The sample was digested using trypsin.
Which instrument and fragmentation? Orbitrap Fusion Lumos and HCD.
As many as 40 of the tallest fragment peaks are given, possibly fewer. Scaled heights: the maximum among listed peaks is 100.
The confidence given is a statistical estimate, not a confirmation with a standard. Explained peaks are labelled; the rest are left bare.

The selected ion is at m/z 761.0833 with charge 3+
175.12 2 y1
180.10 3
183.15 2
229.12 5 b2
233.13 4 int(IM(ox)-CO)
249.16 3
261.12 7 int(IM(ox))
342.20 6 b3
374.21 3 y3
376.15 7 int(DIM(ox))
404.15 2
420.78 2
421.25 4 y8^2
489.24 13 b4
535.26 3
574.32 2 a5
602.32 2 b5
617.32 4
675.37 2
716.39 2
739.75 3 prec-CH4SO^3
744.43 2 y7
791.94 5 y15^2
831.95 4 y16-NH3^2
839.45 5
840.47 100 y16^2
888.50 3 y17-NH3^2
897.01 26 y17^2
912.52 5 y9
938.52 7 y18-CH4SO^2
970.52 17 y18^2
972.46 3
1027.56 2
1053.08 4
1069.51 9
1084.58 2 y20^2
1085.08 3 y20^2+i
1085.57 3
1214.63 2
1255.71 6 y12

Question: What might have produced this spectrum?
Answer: LDIM(ox)LPGNRPFVAPSAVIQAR
How sure: 0.99

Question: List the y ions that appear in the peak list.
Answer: y1, y3, y7, y8, y9, y12, y15, y16, y17, y18 and y20.

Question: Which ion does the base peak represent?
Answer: m/z 840.47 is labelled y16^2, which refers to the last 16 residues (PGNRPFVAPSAVIQAR), charge 2+.

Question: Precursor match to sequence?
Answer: The calculated value is m/z 761.0877, and the resulting error is -5.8 ppm.

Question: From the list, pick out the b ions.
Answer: b2, b3, b4 and b5.